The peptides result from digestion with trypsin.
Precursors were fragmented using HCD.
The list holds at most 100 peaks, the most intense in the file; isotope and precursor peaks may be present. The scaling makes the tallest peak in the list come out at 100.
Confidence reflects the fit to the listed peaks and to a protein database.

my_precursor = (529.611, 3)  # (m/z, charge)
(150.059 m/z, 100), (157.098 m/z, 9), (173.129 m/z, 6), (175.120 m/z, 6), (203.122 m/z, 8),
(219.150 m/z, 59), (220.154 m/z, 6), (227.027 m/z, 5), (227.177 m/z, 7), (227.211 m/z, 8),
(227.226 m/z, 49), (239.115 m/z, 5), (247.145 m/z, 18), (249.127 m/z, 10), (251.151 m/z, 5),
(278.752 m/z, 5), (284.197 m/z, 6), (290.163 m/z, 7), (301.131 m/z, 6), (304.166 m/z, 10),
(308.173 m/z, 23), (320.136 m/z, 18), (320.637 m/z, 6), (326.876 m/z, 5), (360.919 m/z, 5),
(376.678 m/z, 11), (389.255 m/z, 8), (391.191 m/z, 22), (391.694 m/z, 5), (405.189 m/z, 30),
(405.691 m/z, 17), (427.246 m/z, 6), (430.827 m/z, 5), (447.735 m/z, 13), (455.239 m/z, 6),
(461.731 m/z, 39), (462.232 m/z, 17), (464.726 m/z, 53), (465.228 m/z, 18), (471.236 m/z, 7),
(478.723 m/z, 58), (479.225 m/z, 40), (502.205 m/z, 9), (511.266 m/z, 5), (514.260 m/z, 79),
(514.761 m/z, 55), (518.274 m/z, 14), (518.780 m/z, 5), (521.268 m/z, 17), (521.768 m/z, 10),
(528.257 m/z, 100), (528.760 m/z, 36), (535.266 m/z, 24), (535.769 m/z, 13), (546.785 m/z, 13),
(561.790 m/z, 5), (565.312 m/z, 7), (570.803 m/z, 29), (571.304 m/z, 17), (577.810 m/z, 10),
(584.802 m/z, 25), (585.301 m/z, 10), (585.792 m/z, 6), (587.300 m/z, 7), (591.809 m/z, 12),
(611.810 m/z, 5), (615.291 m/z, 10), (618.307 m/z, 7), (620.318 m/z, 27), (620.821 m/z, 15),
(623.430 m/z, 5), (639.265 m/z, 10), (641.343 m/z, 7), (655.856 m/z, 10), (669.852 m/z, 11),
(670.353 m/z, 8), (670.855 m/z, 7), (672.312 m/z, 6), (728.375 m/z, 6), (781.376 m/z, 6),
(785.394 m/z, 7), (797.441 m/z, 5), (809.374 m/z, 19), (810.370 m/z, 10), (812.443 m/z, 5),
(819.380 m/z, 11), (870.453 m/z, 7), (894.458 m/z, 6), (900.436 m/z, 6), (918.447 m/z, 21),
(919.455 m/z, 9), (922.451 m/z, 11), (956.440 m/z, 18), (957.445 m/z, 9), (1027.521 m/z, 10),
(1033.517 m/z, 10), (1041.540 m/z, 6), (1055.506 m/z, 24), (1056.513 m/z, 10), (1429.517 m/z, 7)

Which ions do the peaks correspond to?
- y1 +M, 150.059
- y2 +V, 249.127
- y9, 870.453
- y10 +Y, 1033.517
- y11^2 +H, 585.792
- b2 +VF, 247.145
- b3 +G, 304.166
- b9, 918.447
- b10 +H, 1055.506
- b11^2 +L, 584.802
- b12^2 +L, 641.343
- b13^2 +G, 669.852
- b9-H2O, 900.436
- a2, 219.150
- int. LLG, 284.197
- int. GIH, 308.173
- int. FGIH, 455.239
- int. GIHY, 471.236
- a2 isotope, 220.154
- b11^2 isotope, 585.301
- b13^2 isotope, 670.353
- b13^2 2nd isotope, 670.855
- b9 isotope, 919.455
- b10 isotope, 1056.513

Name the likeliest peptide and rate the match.
- VFGIHYGSGHLLGVM - 99%

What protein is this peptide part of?
Nothepsin isoform X1 (nots, A0AC58J550), residues 142 to 156.